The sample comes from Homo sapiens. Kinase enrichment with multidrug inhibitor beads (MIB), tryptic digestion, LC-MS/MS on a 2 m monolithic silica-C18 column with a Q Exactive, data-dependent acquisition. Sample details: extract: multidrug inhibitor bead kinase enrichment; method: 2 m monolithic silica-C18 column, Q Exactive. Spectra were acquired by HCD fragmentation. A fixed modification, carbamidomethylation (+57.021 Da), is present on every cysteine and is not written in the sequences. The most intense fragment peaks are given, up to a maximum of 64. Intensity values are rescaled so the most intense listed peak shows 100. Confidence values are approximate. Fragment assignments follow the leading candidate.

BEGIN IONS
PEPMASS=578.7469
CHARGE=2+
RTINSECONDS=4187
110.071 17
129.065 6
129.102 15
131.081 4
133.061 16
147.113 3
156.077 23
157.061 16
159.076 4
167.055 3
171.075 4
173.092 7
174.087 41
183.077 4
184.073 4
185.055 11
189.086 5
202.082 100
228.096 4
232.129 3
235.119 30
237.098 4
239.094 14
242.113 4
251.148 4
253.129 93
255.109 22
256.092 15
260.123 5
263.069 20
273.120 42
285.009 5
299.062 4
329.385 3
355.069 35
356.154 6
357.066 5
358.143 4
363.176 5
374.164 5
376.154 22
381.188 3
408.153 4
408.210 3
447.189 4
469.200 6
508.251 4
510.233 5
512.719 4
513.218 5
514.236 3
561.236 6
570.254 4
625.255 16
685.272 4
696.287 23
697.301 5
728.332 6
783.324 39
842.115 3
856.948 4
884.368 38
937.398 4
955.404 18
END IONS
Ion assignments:
  156.077 y1 +H
  253.129 y2 +P
  381.188 y3 +Q
  510.233 y4 +E
  625.255 y5 +D
  696.287 y6 +A
  783.324 y7 +S
  884.368 y8 +T
  955.404 y9 +A
  202.082 b2 +NS
  273.120 b3 +A
  374.164 b4 +T
  235.119 y2-18
  363.176 y3-18
  937.398 y9-18
  469.200 y9-18^2
  512.719 y10-18^2
  513.218 y10-17^2
  184.073 b2-18
  185.055 b2-17
  255.109 b3-18
  256.092 b3-17
  356.154 b4-18
  514.236 b6-18
  174.087 a2
  131.081 int SA-28
  159.076 int SA
  171.075 int TS-18
  173.092 int AT
  189.086 int TS
  242.113 int SAT-18
  260.123 int SAT
  110.071 immonium H
Best hit: NSATSADEQPH - near certain
Mods: none; Formula: C45H69N15O21; Monoisotopic mass: 1155.4792 Da; Precursor error: +0.0 ppm; Share of listed intensity explained: 72%; Backbone bonds with an ion: 9 of 10; Organism: Homo sapiens; Stretches of unproven order: N1-S2